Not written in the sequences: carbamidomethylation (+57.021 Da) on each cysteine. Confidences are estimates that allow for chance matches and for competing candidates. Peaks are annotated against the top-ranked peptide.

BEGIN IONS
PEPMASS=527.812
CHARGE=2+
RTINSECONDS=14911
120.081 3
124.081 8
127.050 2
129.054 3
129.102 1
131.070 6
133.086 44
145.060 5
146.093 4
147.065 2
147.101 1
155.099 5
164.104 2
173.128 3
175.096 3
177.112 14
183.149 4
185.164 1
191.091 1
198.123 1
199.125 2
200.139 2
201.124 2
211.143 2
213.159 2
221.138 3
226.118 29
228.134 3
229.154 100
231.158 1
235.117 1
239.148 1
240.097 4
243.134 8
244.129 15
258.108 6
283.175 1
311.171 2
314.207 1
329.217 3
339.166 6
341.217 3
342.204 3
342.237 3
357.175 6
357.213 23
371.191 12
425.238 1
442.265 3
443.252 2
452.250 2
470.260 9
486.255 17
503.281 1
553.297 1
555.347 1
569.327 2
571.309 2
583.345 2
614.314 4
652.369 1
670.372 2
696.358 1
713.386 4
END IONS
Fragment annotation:
  145.06 b1
  185.16 internal VL-CO
  200.14 internal QV-CO
  211.14 y2-H2O
  213.16 internal VL
  226.12 b2-H2O
  228.13 internal QV
  229.15 y2
  240.10 internal EQ-H2O
  243.13 internal LE
  244.13 b2
  258.11 internal EQ
  329.22 a3
  339.17 internal EQV-H2O
  341.22 internal QVL
  342.20 internal VLE
  342.24 y3
  357.18 internal EQV
  357.21 b3
  371.19 internal LEQ
  470.26 internal VLEQ
  486.26 b4
  614.31 b5
  696.36 b6-NH3
  713.39 b6
Top hit: [+43.0058]-TVLEQVLPI, probability 0.90
PTMs: carbamylation on the N-terminus; Formula: C48H83N11O15; Theoretical neutral mass: 1053.6070 Da; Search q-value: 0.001; Protein match: DnaJ homolog subfamily B member 1 (DNAJB1, P25685); Measured neutral mass: 1053.609 Da; Residues the ladder does not order: P8-I9

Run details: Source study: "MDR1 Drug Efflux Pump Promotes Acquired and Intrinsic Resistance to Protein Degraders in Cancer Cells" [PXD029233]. The specimen is from Homo sapiens. Recorded for this sample: strain: SUM159; material: cancer cells; resistance: MZ1-resistant; extract: total proteome. Protease: trypsin. These are HCD spectra.